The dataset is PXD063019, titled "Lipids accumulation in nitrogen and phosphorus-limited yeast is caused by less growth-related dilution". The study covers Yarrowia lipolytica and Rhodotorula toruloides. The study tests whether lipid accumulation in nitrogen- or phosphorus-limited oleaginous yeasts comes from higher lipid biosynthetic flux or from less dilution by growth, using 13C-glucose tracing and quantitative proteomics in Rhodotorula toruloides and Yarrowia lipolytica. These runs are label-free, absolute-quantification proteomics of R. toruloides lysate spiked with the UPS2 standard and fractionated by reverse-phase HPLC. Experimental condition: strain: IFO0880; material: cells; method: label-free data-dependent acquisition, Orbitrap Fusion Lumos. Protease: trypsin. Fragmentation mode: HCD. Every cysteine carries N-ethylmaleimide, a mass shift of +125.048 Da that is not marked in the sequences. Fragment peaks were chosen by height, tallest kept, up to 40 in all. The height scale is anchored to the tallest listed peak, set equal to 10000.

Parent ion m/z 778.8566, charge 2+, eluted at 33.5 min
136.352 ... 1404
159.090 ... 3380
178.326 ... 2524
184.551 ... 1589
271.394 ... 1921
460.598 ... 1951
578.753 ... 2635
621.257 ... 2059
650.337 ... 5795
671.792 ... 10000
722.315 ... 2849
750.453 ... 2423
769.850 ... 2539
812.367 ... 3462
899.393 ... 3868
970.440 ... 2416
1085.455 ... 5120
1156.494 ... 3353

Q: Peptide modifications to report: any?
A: None.

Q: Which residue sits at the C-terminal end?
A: Arginine, R.

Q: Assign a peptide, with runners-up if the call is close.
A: LTWADASHQDEQR
Estimated confidence: 99%
Alternatives: nothing close

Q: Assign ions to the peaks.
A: 159.090 (imm. W), 578.753 (y10²⁺), 671.792 (y11²⁺), 722.315 (y12²⁺), 769.850 (prec-H2O²⁺), 812.367 (y6), 899.393 (y7), 970.440 (y8), 1085.455 (y9), 1156.494 (y10)

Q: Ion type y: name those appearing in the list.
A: y6, y7, y8, y9, y10, y11 and y12.

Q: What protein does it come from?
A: BY PROTMAP: gi|472585471|gb|EMS23025.1| acetyltransferase GNAT family [Rhodosporidium toruloides NP11] gi|647399415|emb|CDR44166.1| RHTO0S09e00760g1_1 [Rhodosporidium toruloides] (FGENESH: predicted gene_11.304, A0A0K3CMN7, Rhodotorula toruloides), residues 243 to 255; it is shared, with other genes numbering 1.

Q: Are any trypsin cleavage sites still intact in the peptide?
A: No site was missed.